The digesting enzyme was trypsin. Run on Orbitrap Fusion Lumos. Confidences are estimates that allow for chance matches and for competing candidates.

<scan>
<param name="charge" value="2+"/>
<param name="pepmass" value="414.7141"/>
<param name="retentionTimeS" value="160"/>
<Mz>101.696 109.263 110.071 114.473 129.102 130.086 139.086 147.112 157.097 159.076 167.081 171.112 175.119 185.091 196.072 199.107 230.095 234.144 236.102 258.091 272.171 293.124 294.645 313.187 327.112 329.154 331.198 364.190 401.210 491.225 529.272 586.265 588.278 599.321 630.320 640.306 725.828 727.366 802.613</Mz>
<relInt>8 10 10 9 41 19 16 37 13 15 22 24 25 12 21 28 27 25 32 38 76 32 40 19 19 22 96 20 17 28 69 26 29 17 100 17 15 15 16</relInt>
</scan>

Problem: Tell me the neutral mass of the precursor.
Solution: 827.414 Da, i.e. (m/z − 1.00728) × 2.

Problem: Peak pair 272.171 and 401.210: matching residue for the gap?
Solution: Observed difference: 129.039. Matching residue: glutamate (E). Residue mass: 129.043.

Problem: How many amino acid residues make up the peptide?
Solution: It has 7 residues.

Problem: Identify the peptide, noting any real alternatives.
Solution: TPTQEPR
Estimated probability: 99%

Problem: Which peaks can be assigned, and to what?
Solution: a2 at 171.112, y1 at 175.119, b2 at 199.107, y2 at 272.171, y6^2 at 364.190, y3 at 401.210, y4 at 529.272, y5 at 630.320, y6 at 727.366

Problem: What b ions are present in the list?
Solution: b2.

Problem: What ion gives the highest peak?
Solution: The ion y5 accounts for m/z 630.320: the last 5 residues (TQEPR), charge 1+.

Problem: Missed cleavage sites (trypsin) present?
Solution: Missed cleavages: none.